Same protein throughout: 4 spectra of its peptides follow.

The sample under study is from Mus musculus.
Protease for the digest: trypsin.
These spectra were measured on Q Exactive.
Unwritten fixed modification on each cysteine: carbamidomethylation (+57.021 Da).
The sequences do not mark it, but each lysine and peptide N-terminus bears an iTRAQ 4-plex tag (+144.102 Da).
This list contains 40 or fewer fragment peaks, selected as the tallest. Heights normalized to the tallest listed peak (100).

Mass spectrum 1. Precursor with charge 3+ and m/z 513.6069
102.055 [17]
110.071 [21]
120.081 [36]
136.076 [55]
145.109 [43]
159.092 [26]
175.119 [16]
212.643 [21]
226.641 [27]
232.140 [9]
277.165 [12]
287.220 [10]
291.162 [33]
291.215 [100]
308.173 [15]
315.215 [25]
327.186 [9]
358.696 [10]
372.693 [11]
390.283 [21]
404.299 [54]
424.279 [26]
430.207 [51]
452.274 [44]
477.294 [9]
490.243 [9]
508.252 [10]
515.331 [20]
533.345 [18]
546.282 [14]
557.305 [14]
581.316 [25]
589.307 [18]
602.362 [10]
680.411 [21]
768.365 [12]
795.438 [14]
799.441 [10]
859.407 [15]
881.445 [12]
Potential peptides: {"GIHEYDFEIK": "99%"}
Peak assignments: immonium E (102.06), immonium H (110.07), immonium F (120.08), immonium Y (136.08), cleaved tag (145.11), b3^2+ (226.64), a2 (287.22), b4^2+ (291.16), y1 (291.22), b2 (315.22), b5^2+ (372.69), y2 (404.30), a3 (424.28), b6^2+ (430.21), b3 (452.27), y3-H2O (515.33), y3 (533.35), b4 (581.32), y4 (680.41), y5 (795.44), b6 (859.41)

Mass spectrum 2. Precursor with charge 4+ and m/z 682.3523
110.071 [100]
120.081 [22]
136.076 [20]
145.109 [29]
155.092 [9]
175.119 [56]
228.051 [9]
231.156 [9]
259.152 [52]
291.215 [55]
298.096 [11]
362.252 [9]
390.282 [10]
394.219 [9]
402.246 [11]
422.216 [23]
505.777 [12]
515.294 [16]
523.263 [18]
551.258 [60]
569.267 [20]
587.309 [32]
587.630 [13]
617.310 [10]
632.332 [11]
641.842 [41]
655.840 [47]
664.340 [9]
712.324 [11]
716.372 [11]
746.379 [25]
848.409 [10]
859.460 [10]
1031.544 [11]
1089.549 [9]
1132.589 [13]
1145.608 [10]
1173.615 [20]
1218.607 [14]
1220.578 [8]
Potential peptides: {"DQQQRPLYHHFTTAINTENIR": "99%"}
Peak assignments: immonium H (110.07), immonium F (120.08), immonium Y (136.08), cleaved tag (145.11), y1 (175.12), y3 (402.25), b7^2+ (505.78), b8^2+ (587.31), y5 (632.33), b9^2+ (655.84), y6 (746.38), y7 (859.46), y9 (1031.54), b17-H2O^2+ (1089.55), y10 (1132.59), b8 (1173.62)

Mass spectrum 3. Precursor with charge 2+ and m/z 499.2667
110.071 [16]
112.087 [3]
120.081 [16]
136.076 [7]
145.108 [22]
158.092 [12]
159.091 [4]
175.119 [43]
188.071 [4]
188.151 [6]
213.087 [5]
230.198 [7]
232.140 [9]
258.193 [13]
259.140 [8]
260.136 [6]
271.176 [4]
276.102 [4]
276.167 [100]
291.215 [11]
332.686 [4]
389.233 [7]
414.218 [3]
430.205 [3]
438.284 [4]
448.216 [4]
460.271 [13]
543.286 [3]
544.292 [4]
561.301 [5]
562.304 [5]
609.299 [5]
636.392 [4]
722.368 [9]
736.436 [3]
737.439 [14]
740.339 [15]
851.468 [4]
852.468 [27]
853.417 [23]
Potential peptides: {"LMAFDTR": "99%"}
Peak assignments: immonium R-NH3 (112.09), immonium F (120.08), cleaved tag (145.11), y1-NH3 (158.09), y1 (175.12), a1 (230.20), b1 (258.19), y2-NH3 (259.14), y2 (276.17), b2 (389.23), b3 (460.27), y5 (609.30), b5 (722.37), y6 (740.34)

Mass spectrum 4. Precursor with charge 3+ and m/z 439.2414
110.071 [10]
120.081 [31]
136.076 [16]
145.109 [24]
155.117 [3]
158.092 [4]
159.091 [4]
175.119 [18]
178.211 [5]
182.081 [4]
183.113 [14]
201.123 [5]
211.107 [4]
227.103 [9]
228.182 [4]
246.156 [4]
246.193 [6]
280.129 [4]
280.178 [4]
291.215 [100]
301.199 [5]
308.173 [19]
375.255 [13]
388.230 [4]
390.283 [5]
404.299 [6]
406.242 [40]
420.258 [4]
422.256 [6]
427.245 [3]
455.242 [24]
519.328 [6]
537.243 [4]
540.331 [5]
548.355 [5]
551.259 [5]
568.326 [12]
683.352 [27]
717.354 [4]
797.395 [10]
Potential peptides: {"YFLDNLDK": "99%"}
Peak assignments: immonium F (120.08), immonium Y (136.08), cleaved tag (145.11), a1 (280.18), y1 (291.22), b1 (308.17), y2-H2O (388.23), y2 (406.24), a2 (427.25), b2 (455.24), y3 (519.33), a3 (540.33), b3 (568.33), b4 (683.35), b5 (797.40)

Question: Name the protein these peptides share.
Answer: Guanine nucleotide-binding protein subunit alpha-13 (Gna13, P27601).

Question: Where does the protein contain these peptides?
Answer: LMAFDTR (122-128), YFLDNLDK (176-183), GIHEYDFEIK (205-214), DQQQRPLYHHFTTAINTENIR (336-356).

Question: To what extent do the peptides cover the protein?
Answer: Residues covered: 46; residues in the protein: 377; coverage: 12%.